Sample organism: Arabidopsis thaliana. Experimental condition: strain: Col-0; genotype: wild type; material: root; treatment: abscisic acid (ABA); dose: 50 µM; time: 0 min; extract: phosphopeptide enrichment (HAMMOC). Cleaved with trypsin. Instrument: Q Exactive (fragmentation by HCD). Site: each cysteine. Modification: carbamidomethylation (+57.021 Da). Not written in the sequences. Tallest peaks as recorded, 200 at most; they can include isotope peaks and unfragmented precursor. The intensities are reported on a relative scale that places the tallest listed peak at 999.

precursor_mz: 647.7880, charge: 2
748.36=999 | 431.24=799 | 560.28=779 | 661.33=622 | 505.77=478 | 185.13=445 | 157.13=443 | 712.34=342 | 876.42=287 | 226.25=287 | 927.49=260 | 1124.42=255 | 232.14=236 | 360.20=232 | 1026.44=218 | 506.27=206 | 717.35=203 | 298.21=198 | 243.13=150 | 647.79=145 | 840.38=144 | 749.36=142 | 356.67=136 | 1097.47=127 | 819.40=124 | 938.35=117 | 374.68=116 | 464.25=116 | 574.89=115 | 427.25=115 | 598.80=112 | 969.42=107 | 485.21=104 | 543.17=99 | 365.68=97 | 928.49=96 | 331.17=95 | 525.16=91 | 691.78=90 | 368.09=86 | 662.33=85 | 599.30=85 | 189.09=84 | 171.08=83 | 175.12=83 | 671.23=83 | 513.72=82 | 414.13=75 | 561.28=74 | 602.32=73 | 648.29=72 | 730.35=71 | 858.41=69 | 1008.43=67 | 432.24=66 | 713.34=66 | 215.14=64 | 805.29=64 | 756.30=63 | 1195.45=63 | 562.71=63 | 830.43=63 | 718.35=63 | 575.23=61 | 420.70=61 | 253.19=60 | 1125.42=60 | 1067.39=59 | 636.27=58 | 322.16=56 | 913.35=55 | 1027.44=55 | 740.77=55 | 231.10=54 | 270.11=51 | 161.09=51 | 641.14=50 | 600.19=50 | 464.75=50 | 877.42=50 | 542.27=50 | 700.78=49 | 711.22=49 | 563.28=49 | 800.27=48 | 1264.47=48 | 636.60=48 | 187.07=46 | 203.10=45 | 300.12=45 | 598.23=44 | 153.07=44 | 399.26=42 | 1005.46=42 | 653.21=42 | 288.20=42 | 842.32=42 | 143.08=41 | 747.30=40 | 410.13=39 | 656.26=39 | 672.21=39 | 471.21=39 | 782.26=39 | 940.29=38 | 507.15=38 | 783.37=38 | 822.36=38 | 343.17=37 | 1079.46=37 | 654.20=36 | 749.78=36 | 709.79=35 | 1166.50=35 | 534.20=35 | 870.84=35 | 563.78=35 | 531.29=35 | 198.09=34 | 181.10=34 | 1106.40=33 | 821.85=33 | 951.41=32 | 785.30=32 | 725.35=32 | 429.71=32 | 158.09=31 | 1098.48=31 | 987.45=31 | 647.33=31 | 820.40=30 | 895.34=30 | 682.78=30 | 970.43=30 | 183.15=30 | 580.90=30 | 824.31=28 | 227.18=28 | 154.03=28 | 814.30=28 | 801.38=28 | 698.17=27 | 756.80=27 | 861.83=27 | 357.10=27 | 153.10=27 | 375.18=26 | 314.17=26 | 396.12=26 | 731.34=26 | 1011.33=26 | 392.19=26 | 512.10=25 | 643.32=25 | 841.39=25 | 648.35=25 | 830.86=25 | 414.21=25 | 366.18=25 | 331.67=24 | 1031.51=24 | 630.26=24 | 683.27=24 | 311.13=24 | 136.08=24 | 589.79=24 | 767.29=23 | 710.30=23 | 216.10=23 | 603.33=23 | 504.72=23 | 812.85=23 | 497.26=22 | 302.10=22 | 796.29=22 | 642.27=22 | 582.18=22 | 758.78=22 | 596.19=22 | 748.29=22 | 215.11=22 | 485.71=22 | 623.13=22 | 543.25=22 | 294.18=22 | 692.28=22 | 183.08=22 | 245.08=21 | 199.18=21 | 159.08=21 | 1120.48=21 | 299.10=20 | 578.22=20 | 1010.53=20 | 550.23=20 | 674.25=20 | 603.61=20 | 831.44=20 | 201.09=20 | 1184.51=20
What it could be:
- ADT[Phospho]PIDANEIR (90%)
Modified residues: phosphorylation on T3; Monoisotopic mass: 1293.5602 Da; Error: +1.0 ppm; Bond coverage: 8 of 10; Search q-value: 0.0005; Observed mass: 1293.561 Da; Order not shown by the fragments: A1-D2, N8-E9
Annotated peaks:
ion	m/z
y9-H3PO4^2	505.77
y8	927.49
y9-H3PO4^2 M+1	506.27
y6	717.35
precursor^2	647.79
y8^2	464.25
precursor-H3PO4^2	598.80
y8 M+1	928.49
b3	368.09
precursor-H3PO4^2 M+1	599.30
y1	175.12
y5	602.32
precursor^2 M+1	648.29
y7	830.43
y6 M+1	718.35
b3-H3PO4	270.11
y8^2 M+1	464.75
y10-H3PO4^2	563.28
b2	187.07
y2	288.20
y10-H3PO4^2 M+1	563.78
y4	531.29
y1-NH3	158.09
y5 M+1	603.33
a2	159.08
b5	578.22
y9-H3PO4	1010.53
a5	550.23